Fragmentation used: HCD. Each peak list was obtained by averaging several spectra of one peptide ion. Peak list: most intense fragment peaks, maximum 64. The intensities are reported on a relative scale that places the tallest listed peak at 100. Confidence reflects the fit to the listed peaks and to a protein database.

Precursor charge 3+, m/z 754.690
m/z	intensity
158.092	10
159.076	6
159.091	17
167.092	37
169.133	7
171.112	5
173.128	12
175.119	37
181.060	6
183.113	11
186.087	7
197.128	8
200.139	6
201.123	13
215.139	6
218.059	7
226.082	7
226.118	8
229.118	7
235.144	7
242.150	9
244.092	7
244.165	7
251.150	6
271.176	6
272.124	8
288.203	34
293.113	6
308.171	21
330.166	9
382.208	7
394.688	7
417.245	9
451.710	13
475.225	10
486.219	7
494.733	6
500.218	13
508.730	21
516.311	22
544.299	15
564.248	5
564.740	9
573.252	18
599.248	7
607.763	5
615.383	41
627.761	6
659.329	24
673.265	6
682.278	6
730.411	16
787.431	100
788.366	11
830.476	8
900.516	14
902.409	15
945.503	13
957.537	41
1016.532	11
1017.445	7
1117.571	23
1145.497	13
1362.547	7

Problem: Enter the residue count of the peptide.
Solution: It contains 19 residues.

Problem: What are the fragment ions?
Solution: 175.119 [y1 +R] | 288.203 [y2 +I] | 417.245 [y3 +E] | 516.311 [y4 +V] | 615.383 [y5 +V] | 730.411 [y6 +D] | 787.431 [y7 +G] | 900.516 [y8 +I] | 957.537 [y9 +G] | 1117.571 [y10 +C(+57.02)] | 171.112 [b1 +(+57.02)-L] | 308.171 [b2 +H] | 544.299 [b4 +VH] | 659.329 [b5 +D] | 330.166 [b5++] | 788.366 [b6 +E] | 394.688 [b6++] | 902.409 [b7 +N] | 451.710 [b7++] | 508.730 [b8++ +N] | 1145.497 [b9 +E] | 573.252 [b9++] | 1362.547 [b11 +C(+57.02)G] | 158.092 [y1-NH3] | 271.176 [y2-NH3] | 500.218 [b8-NH3++] | 564.248 [b9-H2O++] | 564.740 [b9-NH3++] | 673.265 [b11-NH3++] | 201.123 [internal-VE-CO] | 218.059 [internal-C(+57.02)G] | 226.082 [internal-EN-H2O] | 229.118 [internal-VE] | 244.092 [internal-EN] | 272.124 [internal-GDV]

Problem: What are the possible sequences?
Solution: (+57.02)-LHVHDENNEC(+57.02)GIGDVVEIR [85%] or LH(+57.02)VHDENNEC(+57.02)GIGDVVEIR [10%]

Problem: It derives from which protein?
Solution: Small ribosomal subunit protein uS17 (rpsQ, P0AG63), residues 44 to 62.

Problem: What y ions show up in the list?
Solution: y1, y2, y3, y4, y5, y6, y7, y8, y9 and y10.